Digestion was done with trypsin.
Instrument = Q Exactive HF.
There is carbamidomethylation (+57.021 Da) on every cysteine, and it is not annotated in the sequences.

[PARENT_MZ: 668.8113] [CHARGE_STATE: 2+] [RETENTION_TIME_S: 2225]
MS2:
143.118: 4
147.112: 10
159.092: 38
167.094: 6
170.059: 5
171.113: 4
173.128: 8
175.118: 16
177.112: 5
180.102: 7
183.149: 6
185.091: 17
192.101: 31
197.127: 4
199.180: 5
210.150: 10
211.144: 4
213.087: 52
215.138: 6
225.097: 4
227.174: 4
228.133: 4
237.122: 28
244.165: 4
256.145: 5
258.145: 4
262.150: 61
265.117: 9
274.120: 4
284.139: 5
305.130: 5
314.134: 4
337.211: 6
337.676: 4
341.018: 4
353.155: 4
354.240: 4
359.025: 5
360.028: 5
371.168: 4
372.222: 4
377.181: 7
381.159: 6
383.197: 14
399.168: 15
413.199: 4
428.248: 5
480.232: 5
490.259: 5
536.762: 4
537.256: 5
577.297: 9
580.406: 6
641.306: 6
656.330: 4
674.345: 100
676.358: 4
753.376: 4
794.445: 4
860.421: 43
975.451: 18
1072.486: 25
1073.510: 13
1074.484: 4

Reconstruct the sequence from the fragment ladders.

A neutral mass of 1335.608 Da follows from the precursor at m/z 668.8113 with charge 2+.

Take water plus a proton (19.018) as the start and read the y series from the C-terminus:
y1 175.118: +156.100 = R
y2 262.150: +87.032 = S
y3 377.181: +115.031 = D
y4 490.259: +113.078 = L/I
y5 577.297: +87.038 = S
y6 674.345: +97.048 = P
y7 860.421: +186.076 = W
y8 975.451: +115.030 = D
y9 1072.486: +97.035 = P
Delta mass, final y ion to intact peptide (MH+): 264.13 = a gap that could be T + Y

These steps get as far as [264.13 Da]PDWPSLDSR, leaving the gaps open. L is written for L/I.

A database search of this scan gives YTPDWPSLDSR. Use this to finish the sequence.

264.13 = YT (calculated 264.111)
Peptide mass: 1335.610 Da (calculated).

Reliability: 0.99
Peak identities: immonium W 159.092 | y1 175.118 | int(PS) 185.091 | int(PD) 213.087 | a2 237.122 | int(WP-CO) 256.145 | y2 262.150 | b2 265.117 | int(WP) 284.139 | int(TPD) 314.134 | y6++ 337.676 | int(WPS) 371.168 | y3 377.181 | int(PSLD) 413.199 | y4 490.259 | y9++ 536.762 | y5 577.297 | y6-H2O 656.330 | y6 674.345 | y7 860.421 | y8 975.451 | y9 1072.486